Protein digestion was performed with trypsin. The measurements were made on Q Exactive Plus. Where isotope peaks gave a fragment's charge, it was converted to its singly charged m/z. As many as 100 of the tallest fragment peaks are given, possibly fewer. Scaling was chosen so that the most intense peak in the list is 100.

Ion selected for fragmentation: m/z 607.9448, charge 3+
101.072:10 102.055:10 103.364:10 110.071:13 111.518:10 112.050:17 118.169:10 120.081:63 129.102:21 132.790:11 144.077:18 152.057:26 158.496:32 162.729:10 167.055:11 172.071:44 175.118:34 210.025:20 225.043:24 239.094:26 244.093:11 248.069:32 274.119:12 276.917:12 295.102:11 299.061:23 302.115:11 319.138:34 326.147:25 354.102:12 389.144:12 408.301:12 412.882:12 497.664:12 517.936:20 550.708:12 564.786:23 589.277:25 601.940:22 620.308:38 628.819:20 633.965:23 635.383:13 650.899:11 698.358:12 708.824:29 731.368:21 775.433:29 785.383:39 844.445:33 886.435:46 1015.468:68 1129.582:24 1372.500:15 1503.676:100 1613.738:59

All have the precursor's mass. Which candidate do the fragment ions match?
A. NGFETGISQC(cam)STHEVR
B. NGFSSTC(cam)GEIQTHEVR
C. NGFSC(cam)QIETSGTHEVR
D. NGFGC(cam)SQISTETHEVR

NGFSC(cam)QIETSGTHEVR, option C. Matching b and y ions: 4 for A, 5 for B, 11 for C and 4 for D.

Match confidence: 0.99
Fragment annotation: 175.12 (y1), 698.36 (y6), 785.38 (y7), 886.44 (y8), 1015.47 (y9), 564.79 (y10++), 628.82 (y11++), 708.82 (y12++), 1503.68 (y13), 172.07 (b2), 319.14 (b3), 620.31 (y11-NH3++), 302.12 (b3-NH3), 389.14 (b4-NH3), 144.08 (a2), 601.94 (precursor-H2O+++), 248.07 (internal SC(cam)), 101.07 (imm. Q), 102.06 (imm. E), 110.07 (imm. H), 120.08 (imm. F)